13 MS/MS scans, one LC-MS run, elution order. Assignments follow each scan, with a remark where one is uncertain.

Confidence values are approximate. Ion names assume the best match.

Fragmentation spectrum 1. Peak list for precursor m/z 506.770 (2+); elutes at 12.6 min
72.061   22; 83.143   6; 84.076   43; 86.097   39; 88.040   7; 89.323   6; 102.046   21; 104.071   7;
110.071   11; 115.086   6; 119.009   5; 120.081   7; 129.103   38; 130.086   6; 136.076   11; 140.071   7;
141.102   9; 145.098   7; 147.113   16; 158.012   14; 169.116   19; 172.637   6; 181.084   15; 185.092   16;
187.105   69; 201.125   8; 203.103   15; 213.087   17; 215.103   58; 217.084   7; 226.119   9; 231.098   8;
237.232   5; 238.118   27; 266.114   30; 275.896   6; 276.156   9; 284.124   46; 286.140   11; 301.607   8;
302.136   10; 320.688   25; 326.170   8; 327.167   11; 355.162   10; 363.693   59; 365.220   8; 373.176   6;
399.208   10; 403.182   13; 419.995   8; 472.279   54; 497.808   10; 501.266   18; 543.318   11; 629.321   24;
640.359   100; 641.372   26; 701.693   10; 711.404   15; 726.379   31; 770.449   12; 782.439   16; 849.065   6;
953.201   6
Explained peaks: y4+ (472.279) | b3-H2O+ (284.124) | y1-H2O+ (129.103) | y6++ (320.688) | b2-H2O+ (213.087) | y1+ (147.113) | y8+ (782.439) | a2+ (203.103) | y7+ (711.404) | y5+ (543.318) | b3+ (302.136) | b4-H2O+ (355.162) | y2+ (276.156) | b2+ (231.098) | int PVE (326.170) | int PAPV (365.220) | y1-NH3+ (130.086) | b4+ (373.176)
Suggested sequence: ETAAPAPVEK
Estimated confidence: 99%
Calculated monoisotopic mass: 1011.5237 Da; Share of listed intensity explained: 27%; Bond coverage: 7 of 9; Order not shown by the fragments: E1-T2, P7-V8

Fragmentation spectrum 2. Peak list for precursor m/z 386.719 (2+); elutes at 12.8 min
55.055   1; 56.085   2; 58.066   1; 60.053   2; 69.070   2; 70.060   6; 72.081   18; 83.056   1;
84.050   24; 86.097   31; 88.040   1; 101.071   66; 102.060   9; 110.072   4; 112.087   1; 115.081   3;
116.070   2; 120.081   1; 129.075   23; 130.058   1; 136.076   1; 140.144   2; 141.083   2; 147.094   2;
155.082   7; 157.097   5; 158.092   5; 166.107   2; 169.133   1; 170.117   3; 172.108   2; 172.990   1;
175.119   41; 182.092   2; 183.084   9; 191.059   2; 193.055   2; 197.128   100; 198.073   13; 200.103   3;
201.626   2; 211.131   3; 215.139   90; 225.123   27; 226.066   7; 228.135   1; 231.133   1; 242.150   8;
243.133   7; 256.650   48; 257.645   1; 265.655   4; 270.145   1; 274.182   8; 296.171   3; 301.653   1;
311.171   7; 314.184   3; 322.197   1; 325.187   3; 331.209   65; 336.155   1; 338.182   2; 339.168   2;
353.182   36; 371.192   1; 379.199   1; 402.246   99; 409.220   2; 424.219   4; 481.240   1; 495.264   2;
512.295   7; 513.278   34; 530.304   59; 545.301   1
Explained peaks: y4+ (402.246) | a2+ (215.139) | imm. Q (101.071) | y3+ (331.209) | y5+ (530.304) | y1+ (175.119) | b3-H2O+ (353.182) | y5-NH3+ (513.278) | imm. L/I (86.097) | b2-H2O+ (225.123) | imm. V (72.081) | int IQ (242.150) | b2+ (243.133) | y1-NH3+ (158.092) | int GV (157.097) | y5++ (265.655) | b4-H2O+ (424.219) | int QA (200.103) | y3-NH3+ (314.184) | y4++ (201.626) | int QA-CO (172.108) | b3+ (371.192) | y6++ (322.197) | b5-H2O+ (481.240) | int AGV (228.135) | imm. R-NH3 (112.087)
Suggested sequence: EIQAGVR
Estimated confidence: 99%
Calculated monoisotopic mass: 771.4239 Da; Share of listed intensity explained: 65%; Bond coverage: 5 of 6; Order not shown by the fragments: G5-V6

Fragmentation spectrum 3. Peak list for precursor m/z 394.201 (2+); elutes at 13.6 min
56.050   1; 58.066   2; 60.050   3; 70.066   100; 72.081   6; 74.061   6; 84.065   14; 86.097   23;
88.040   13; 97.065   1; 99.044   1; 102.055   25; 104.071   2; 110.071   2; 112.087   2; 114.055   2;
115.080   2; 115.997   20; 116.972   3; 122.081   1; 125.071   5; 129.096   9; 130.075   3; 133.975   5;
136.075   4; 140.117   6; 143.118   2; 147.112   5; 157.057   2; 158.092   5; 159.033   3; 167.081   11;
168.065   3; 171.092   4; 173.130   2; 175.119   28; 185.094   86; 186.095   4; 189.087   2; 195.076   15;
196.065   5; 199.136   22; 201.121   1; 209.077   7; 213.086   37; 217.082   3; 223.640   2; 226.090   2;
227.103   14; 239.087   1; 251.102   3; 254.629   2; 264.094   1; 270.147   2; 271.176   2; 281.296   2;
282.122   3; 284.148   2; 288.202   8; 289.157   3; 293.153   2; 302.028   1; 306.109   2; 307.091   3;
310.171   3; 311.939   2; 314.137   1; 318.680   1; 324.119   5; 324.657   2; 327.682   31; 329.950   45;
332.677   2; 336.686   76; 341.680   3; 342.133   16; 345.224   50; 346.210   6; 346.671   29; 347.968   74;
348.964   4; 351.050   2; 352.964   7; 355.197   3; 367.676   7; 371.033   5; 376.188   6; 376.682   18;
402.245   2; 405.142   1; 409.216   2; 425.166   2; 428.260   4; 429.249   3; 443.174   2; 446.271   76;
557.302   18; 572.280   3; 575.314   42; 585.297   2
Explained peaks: imm. P (70.066) | a2+ (185.094) | y4+ (446.271) | y6++ (336.686) | y3+ (345.224) | y5+ (575.314) | b2+ (213.086) | y6-H2O++ (327.682) | y1+ (175.119) | imm. E (102.055) | imm. L/I (86.097) | y5-H2O+ (557.302) | b2-H2O+ (195.076) | int PE (227.103) | a1+ (88.040) | y2+ (288.202) | imm. T (74.061) | b3-H2O+ (324.119) | y1-NH3+ (158.092) | y4-H2O+ (428.260) | y4-NH3+ (429.249) | b4+ (443.174) | y2-NH3+ (271.176) | y4++ (223.640) | imm. R-NH3 (112.087) | b4-H2O+ (425.166) | a3+ (314.137)
Suggested sequence: DPETGLR
Estimated confidence: 99%
Calculated monoisotopic mass: 786.3872 Da; Share of listed intensity explained: 60%; Bond coverage: 6 of 6; Source protein: Plectin (Plec, Q9QXS1); Order not shown by the fragments: none

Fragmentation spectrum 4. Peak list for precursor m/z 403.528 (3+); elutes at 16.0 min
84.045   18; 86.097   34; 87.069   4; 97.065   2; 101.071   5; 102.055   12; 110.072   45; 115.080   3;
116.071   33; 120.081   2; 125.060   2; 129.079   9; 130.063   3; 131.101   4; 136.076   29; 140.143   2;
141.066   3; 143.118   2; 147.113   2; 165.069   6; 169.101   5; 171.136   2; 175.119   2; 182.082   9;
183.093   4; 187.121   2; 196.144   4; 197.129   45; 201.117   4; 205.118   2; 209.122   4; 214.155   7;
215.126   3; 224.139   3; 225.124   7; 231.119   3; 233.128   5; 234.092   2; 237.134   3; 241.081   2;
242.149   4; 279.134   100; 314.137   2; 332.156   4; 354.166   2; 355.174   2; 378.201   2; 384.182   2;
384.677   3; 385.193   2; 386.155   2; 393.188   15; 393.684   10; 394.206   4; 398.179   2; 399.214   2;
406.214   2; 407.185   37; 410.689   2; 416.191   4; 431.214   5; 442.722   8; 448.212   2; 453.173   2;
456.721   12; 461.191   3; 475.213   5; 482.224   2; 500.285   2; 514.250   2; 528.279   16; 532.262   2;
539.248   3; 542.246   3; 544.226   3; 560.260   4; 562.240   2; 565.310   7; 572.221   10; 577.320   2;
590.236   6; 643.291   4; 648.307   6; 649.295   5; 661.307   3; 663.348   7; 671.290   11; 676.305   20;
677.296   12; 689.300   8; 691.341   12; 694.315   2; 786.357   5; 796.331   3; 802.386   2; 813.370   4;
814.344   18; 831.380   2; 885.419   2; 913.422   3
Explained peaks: y2+ (279.134) | int VP (197.129) | imm. H (110.072) | b7-H2O++ (407.185) | imm. L/I (86.097) | imm. Y (136.076) | b6-H2O+ (676.305) | imm. E-H2O (84.045) | b7-NH3+ (814.344) | b8-H2O++ (456.721) | b6-NH3+ (677.296) | imm. E (102.055) | y1+ (182.082) | a2+ (214.155) | b2-NH3+ (225.124) | int GHHV (431.214) | a1+ (101.071) | y8-H2O++ (475.213) | b2+ (242.149) | b7++ (416.191) | b7-H2O+ (813.370) | b8-NH3+ (913.422) | b2-H2O+ (224.139) | int EGHH (461.191) | int HV (237.134) | b5-H2O+ (539.248) | y3+ (378.201) | b3-NH3+ (354.166) | y6++ (355.174) | b4-H2O+ (482.224) | y7-H2O++ (410.689) | b6+ (694.315) | int EEGH (453.173) | b9++ (514.250) | b7+ (831.380)
Suggested sequence: QLEEGHHVPY
Estimated confidence: 99%
Calculated monoisotopic mass: 1207.5622 Da; Share of listed intensity explained: 60%; Bond coverage: 6 of 9; Source protein: Mucin-2 (Muc2, Q80Z19); Order not shown by the fragments: Q1-L2, G5-H6

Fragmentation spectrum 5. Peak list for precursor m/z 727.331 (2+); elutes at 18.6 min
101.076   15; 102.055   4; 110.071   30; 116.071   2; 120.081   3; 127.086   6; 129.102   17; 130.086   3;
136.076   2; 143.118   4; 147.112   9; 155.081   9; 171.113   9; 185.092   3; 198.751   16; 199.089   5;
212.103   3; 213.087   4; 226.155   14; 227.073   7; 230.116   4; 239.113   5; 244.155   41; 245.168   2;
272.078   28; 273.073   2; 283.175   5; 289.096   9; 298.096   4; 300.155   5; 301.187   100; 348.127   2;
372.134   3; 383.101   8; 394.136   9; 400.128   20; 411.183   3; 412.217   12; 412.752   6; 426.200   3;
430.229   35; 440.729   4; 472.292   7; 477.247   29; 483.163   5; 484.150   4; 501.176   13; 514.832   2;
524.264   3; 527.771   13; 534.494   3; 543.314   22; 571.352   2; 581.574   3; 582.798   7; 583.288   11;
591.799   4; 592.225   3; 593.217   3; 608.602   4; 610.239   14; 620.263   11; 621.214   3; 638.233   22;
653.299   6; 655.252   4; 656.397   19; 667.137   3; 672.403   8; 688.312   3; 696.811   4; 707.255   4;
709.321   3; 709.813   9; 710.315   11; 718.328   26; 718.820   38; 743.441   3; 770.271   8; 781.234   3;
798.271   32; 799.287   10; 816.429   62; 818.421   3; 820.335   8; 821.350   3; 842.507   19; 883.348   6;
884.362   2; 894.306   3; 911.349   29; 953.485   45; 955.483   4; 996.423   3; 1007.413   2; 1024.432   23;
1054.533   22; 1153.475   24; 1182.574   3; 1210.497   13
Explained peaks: y3+ (301.187) | y7+ (816.429) | y8+ (953.485) | prec-NH3++ (718.820) | y4+ (430.229) | b6+ (798.271) | imm. H (110.071) | b7+ (911.349) | y8++ (477.247) | prec-H2O++ (718.328) | b9+ (1153.475) | b8+ (1024.432) | y5+ (543.314) | y9+ (1054.533) | b5+ (638.233) | b3+ (400.128) | y6+ (656.397) | y1-H2O+ (129.102) | y2-H2O+ (226.155) | a5+ (610.239) | b4+ (501.176) | b10+ (1210.497) | y9++ (527.771) | y4-H2O+ (412.217) | y10++ (583.288) | b2+ (289.096) | y1+ (147.112) | int GP (155.081) | b3-NH3+ (383.101) | a6+ (770.271) | a7+ (883.348) | int GP-CO (127.086) | int TH (239.113) | y3-H2O+ (283.175) | b4-H2O+ (483.163) | int IEG (300.155) | imm. E (102.055) | b4-NH3+ (484.150) | int HC[Carbamidomethyl] (298.096) | int Q[Ammonia-loss]T (213.087) | int HC[Carbamidomethyl]I (411.183) | a3+ (372.134) | b6-NH3+ (781.234) | int HC[Carbamidomethyl]II (524.264) | y1-NH3+ (130.086) | b5-NH3+ (621.214) | int Q[Ammonia-loss]T-CO (185.092) | b8-NH3+ (1007.413)
Suggested sequence: C[Carbamidomethyl]QQ[Ammonia-loss]THC[Carbamidomethyl]IIEGPK
Estimated confidence: 70%

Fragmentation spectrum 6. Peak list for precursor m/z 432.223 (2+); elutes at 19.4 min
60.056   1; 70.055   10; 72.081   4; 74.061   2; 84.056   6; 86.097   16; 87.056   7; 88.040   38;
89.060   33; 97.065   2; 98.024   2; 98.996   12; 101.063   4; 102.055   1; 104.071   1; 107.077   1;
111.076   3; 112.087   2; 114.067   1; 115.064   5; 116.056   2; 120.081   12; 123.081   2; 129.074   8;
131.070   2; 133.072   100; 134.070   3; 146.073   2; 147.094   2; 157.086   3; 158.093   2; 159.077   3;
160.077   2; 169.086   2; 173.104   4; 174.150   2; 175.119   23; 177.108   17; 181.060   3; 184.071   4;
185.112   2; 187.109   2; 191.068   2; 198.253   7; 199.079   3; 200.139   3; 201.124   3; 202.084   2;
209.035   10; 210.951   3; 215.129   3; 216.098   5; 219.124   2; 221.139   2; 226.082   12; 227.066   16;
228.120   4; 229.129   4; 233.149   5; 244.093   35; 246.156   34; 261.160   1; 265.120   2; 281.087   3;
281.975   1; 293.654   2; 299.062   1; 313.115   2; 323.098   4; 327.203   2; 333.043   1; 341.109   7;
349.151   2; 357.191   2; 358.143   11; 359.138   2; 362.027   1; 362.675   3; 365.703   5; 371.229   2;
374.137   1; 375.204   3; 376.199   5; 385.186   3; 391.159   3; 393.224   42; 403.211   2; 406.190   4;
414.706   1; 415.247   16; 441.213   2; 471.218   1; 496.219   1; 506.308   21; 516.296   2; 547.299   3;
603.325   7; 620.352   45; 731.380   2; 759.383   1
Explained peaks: y5+ (620.352) | y3+ (393.224) | a1+ (88.040) | b2+ (244.093) | y2+ (246.156) | y1+ (175.119) | y4+ (506.308) | imm. L/I (86.097) | b2-NH3+ (227.066) | imm. F (120.081) | b2-H2O+ (226.082) | b3-NH3+ (341.109) | imm. N (87.056) | y5-NH3+ (603.325) | y3-NH3+ (376.199) | a2+ (216.098) | y2-NH3+ (229.129) | int NLF (375.204) | y6-NH3+ (731.380) | y1-NH3+ (158.093) | imm. R-NH3 (112.087) | int LF (261.160) | b4+ (471.218)
Suggested sequence: DQNLFAR
Estimated confidence: 99%
Calculated monoisotopic mass: 862.4297 Da; Share of listed intensity explained: 47%; Bond coverage: 5 of 6; Source protein: Mucin-4 (Muc4, Q8JZM8); Order not shown by the fragments: D1-Q2

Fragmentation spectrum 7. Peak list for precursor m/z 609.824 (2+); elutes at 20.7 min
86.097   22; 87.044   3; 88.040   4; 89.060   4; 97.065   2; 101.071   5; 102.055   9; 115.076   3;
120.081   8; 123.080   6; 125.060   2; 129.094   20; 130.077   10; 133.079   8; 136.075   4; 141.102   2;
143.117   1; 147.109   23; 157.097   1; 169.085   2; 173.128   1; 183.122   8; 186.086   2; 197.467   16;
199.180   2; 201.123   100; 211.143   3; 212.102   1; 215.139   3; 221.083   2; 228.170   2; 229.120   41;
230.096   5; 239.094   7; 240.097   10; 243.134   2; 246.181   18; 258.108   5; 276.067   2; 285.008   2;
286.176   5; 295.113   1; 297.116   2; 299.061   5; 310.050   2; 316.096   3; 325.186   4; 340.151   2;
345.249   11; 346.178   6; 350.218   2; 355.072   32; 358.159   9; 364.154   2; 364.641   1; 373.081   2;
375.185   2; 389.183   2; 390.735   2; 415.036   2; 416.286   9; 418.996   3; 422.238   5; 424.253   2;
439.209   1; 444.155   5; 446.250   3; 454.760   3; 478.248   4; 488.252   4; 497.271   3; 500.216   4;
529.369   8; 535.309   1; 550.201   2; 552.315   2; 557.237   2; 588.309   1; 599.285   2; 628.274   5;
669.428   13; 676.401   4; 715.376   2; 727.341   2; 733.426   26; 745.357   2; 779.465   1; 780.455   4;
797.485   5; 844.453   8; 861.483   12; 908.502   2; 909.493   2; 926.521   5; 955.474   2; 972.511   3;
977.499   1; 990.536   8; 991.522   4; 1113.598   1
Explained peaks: a2+ (201.123) | b2+ (229.120) | y7+ (733.426) | imm. L/I (86.097) | y2+ (246.181) | y7-CH4SO+ (669.428) | y8+ (861.483) | y3+ (345.249) | int EQ-H2O (240.097) | y4+ (416.286) | b3+ (358.159) | imm. E (102.055) | y5+ (529.369) | y8-NH3+ (844.453) | y9+ (990.536) | y8-CH4SO+ (797.485) | int EQ (258.108) | imm. Q (101.071) | a1+ (88.040) | y6+ (676.401) | int LE-CO (215.139) | y9-H2O+ (972.511) | int GM[Oxidation]LA (389.183) | b3-H2O+ (340.151) | int QG (186.086) | y10++ (552.315) | int LE (243.134) | y2-H2O+ (228.170)
Suggested sequence: DLEQGM[Oxidation]LAVVK
Estimated confidence: 99%
Calculated monoisotopic mass: 1217.6326 Da; Share of listed intensity explained: 53%; Bond coverage: 9 of 10; Source protein: Annexin A11 (Anxa11, P97384); Order not shown by the fragments: V10-K11

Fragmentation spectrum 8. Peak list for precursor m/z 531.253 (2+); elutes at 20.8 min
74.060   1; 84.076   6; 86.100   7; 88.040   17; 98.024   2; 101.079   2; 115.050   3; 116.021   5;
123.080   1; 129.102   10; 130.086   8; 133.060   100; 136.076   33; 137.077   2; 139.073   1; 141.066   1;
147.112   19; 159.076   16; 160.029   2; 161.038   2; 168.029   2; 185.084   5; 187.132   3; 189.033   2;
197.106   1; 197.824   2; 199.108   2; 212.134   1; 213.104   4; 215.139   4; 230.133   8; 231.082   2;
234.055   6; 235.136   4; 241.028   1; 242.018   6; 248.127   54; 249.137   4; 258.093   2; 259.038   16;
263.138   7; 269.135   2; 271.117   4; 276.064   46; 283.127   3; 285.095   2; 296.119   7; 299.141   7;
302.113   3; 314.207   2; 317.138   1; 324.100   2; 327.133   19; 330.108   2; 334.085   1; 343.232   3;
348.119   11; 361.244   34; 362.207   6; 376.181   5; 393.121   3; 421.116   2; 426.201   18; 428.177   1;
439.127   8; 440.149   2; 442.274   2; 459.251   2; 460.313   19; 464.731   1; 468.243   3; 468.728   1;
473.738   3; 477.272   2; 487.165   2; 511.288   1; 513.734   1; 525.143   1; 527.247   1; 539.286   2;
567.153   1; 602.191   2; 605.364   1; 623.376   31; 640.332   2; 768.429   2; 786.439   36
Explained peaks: b2+ (276.064) | y6+ (786.439) | y3+ (361.244) | imm. Y (136.076) | y5+ (623.376) | y4+ (460.313) | y1+ (147.112) | int YYV (426.201) | a1+ (88.040) | y1-H2O+ (129.102) | y1-NH3+ (130.086) | b3+ (439.127) | y3-H2O+ (343.232) | y7++ (473.738) | int YVLT (477.272) | int VLT (314.207) | b4+ (602.191) | int YYVL (539.286) | int C[Carbamidomethyl]YY (487.165) | b3-H2O+ (421.116) | y6-H2O+ (768.429) | imm. T (74.060) | y7-H2O++ (464.731) | y5-H2O+ (605.364)
Suggested sequence: DC[Carbamidomethyl]YYVLTK
Estimated confidence: 99%
Calculated monoisotopic mass: 1060.4899 Da; Share of listed intensity explained: 44%; Bond coverage: 6 of 7; Source protein: Mucin-2 (Muc2, Q80Z19); Order not shown by the fragments: L6-T7

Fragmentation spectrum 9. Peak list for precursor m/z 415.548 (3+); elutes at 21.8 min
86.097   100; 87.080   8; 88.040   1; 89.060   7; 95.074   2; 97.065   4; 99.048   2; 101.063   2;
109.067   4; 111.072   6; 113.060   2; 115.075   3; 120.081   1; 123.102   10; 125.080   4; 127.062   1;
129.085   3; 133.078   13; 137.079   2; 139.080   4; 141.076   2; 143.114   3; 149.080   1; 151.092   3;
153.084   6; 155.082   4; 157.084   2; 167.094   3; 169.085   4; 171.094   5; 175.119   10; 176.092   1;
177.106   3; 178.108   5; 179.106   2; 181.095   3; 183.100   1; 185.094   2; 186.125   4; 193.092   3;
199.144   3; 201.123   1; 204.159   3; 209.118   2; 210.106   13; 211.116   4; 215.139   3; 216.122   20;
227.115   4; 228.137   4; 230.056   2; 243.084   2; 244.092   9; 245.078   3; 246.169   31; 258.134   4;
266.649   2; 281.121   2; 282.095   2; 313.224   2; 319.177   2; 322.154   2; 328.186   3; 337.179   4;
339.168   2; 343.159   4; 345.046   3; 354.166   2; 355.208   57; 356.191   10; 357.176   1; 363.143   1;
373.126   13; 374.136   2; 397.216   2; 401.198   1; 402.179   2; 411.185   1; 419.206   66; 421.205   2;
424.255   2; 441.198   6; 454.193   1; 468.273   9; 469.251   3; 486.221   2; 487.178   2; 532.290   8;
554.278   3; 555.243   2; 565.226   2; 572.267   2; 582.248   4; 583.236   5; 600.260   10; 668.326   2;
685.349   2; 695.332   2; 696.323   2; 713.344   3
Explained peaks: imm. L/I (86.097) | y3+ (419.206) | y3-CH4SO+ (355.208) | y3++ (210.106) | b6+ (600.260) | y1+ (175.119) | b2+ (244.092) | y4+ (532.290) | y3-CH4SO++ (178.108) | b6-NH3+ (583.236) | b6-H2O+ (582.248) | y4-NH3++ (258.134) | b7+ (713.344) | b4+ (486.221) | a7+ (685.349) | a6+ (572.267) | y4++ (266.649) | b7-H2O+ (695.332) | y2+ (322.154) | y3-NH3+ (402.179) | b7-NH3+ (696.323) | a1+ (88.040) | int EIGG (357.176) | y3-H2O+ (401.198)
Suggested sequence: DQEIGGIIPM[Oxidation]R
Estimated confidence: 99%
Calculated monoisotopic mass: 1243.6231 Da; Share of listed intensity explained: 51%; Bond coverage: 7 of 10; Source protein: Mucin-2 (Muc2, Q80Z19); Order not shown by the fragments: D1-Q2, E3-I4

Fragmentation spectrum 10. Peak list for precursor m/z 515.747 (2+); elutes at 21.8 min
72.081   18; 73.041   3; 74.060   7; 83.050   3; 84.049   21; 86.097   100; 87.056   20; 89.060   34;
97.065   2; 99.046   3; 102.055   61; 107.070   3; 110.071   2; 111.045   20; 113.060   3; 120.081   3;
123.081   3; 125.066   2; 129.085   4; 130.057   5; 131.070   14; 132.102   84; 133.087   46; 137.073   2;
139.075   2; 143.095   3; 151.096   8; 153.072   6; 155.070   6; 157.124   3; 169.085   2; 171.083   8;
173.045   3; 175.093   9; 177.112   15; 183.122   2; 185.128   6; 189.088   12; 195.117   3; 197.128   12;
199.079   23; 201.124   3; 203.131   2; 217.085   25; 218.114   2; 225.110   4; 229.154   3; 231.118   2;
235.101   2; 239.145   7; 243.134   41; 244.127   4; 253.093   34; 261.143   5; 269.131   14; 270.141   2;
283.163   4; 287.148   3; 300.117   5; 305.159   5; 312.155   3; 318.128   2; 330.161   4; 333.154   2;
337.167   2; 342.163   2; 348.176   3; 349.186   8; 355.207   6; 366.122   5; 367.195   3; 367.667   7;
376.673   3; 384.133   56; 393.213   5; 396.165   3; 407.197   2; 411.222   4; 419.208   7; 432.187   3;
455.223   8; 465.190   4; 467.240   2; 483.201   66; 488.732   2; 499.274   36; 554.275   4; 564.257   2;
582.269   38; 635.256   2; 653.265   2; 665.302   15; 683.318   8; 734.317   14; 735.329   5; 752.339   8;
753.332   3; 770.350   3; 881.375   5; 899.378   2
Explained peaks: imm. L/I (86.097) | y1+ (132.102) | b4+ (483.201) | imm. E (102.055) | b3+ (384.133) | y2-H2O+ (243.134) | b5+ (582.269) | b2+ (253.093) | imm. V (72.081) | b6-H2O+ (665.302) | int TS (189.088) | b6+ (683.318) | b7-H2O+ (752.339) | imm. T (74.060) | y2+ (261.143) | b8-H2O+ (881.375) | b3-H2O+ (366.122) | int TSE-H2O (300.117) | a5+ (554.275) | y3-H2O+ (330.161) | b4-H2O+ (465.190) | b7+ (770.350) | int VT (201.124) | y3+ (348.176) | b7-H2O++ (376.673) | b5-H2O+ (564.257) | imm. H (110.071) | b6-H2O++ (333.154) | int MV (231.118) | int TSE (318.128) | int HMVV (467.240) | b6++ (342.163)
Suggested sequence: DHMVVTSEL
Estimated confidence: 99%
Calculated monoisotopic mass: 1029.4801 Da; Share of listed intensity explained: 55%; Bond coverage: 7 of 8; Source protein: Mucin-2 (Muc2, Q80Z19); Order not shown by the fragments: D1-H2

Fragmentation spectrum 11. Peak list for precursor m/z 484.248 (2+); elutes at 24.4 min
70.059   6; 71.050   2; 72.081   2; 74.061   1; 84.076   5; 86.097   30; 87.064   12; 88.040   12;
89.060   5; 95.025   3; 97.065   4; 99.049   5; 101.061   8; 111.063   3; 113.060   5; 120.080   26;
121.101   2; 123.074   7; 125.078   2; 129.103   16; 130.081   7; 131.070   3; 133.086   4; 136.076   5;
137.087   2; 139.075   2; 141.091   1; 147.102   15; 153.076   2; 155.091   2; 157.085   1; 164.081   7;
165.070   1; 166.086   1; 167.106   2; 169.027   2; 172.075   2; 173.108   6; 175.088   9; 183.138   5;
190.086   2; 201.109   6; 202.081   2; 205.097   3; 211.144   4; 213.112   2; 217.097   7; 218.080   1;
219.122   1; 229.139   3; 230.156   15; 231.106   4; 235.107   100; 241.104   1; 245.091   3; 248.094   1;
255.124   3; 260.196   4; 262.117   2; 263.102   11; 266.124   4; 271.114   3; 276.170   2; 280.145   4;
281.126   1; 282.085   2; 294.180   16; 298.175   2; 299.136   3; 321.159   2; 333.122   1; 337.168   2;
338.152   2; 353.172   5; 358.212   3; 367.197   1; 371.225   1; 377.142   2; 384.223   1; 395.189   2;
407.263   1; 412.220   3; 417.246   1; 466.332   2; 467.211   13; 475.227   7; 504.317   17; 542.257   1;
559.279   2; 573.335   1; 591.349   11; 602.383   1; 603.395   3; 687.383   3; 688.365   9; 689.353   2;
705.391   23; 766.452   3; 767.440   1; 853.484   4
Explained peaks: a2+ (235.107) | imm. L/I (86.097) | imm. F (120.080) | y6+ (705.391) | y4+ (504.317) | y2+ (294.180) | y1-H2O+ (129.103) | a1+ (88.040) | y5+ (591.349) | b2+ (263.102) | y6-NH3+ (688.365) | int PI (211.144) | int PIF (358.212) | y6-H2O+ (687.383) | b2-H2O+ (245.091) | int NSPI (412.220) | int NSP (299.136) | y2-H2O+ (276.170) | int SPI (298.175) | int NS (202.081) | int FN (262.117) | b3+ (377.142) | y5-H2O+ (573.335) | int NSP-H2O (281.126) | y3+ (407.263)
Suggested sequence: DFNSPIFK
Estimated confidence: 98%
Calculated monoisotopic mass: 966.4811 Da; Share of listed intensity explained: 52%; Bond coverage: 5 of 7; Source protein: Mucin-4 (Muc4, Q8JZM8); Order not shown by the fragments: D1-F2, F7-K8

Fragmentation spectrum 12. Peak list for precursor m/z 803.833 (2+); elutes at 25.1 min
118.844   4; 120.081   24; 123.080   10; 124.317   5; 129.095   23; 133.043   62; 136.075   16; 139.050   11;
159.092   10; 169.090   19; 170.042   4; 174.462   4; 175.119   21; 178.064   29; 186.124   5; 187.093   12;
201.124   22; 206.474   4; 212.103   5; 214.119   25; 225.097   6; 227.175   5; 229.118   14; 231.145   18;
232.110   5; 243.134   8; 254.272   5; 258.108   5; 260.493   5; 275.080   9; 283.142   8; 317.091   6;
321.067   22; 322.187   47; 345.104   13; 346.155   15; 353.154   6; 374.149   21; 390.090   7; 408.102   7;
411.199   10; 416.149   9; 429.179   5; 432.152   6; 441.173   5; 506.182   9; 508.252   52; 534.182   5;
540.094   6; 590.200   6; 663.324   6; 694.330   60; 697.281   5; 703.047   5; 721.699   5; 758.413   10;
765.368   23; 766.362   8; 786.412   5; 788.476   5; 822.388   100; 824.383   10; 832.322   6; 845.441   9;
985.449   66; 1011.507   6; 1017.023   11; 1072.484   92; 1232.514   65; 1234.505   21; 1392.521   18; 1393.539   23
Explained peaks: y7+ (822.388) | y9+ (1072.484) | y8+ (985.449) | y10+ (1232.514) | imm. C(cam) (133.043) | y5+ (694.330) | y4+ (508.252) | y2+ (322.187) | b3+ (214.119) | imm. F (120.081) | y6+ (765.368) | int C[Carbamidomethyl]C[Carbamidomethyl] (321.067) | y1+ (175.119) | b4+ (374.149) | imm. Y (136.075) | a4+ (346.155) | imm. W (159.092) | a5+ (506.182) | int C[Carbamidomethyl]C[Carbamidomethyl]S-H2O (390.090) | int C[Carbamidomethyl]C[Carbamidomethyl]S (408.102) | b5+ (534.182) | a3+ (186.124)
Suggested sequence: GGVC[Carbamidomethyl]C[Carbamidomethyl]SYGAWGEFR selected as M+1
Estimated confidence: 99%
Calculated monoisotopic mass: 1604.6500 Da; Share of listed intensity explained: 62%; Bond coverage: 10 of 13; Source protein: Mucin-4 (Muc4, Q8JZM8); Order not shown by the fragments: G1-V3, G11-E12

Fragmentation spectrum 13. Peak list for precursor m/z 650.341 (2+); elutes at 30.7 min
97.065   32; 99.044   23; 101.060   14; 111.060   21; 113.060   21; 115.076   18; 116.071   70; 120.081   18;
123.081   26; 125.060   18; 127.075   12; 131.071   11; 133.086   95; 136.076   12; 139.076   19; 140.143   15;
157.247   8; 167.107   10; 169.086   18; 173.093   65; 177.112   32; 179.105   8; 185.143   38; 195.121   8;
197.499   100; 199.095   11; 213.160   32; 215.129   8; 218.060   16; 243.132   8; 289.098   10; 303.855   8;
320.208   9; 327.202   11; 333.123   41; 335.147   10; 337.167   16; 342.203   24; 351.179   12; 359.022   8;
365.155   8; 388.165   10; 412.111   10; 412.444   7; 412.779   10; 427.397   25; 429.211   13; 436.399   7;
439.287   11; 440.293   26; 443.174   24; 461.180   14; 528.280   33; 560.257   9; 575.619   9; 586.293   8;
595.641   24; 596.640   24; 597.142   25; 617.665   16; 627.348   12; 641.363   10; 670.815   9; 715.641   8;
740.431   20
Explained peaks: y1+ (116.071) | y2+ (173.093) | y3+ (333.123) | b4+ (528.280) | b2+ (213.160) | y4-H2O+ (443.174) | b3+ (342.203) | b6+ (740.431) | y4+ (461.180) | int EWI (429.211) | int VVQ (327.202) | int VQC[Carbamidomethyl] (388.165) | b5+ (641.363) | y5+ (560.257)
Suggested sequence: LVEWIVVQC[Carbamidomethyl]GP
Estimated confidence: 99%
Calculated monoisotopic mass: 1298.6693 Da; Share of listed intensity explained: 29%; Bond coverage: 9 of 10; Source protein: Transgelin (Tagln, P37804); Order not shown by the fragments: L1-V2

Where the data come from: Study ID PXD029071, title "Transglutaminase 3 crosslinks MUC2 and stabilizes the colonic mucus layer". Origin (species): Mus musculus. The study asks whether transglutaminase 3 (TGM3) cross-links the MUC2 mucin and stabilizes the colonic mucus layer. Colonic mucus from wild-type and Tgm3 knockout mice was separated by composite agarose-PAGE, and MUC2 bands were excised and analysed by LC-MS/MS to characterise the mucin. Colonic mucus scraped, reduced, separated by composite agarose-PAGE, Alcian Blue stained; MUC2 bands excised, reduced/alkylated, in-gel digested with trypsin then AspN, C18 stage-tip desalted; LC-MS/MS on Q Exactive HF. Peptides were generated by digestion with trypsin. Which instrument? Q Exactive HF.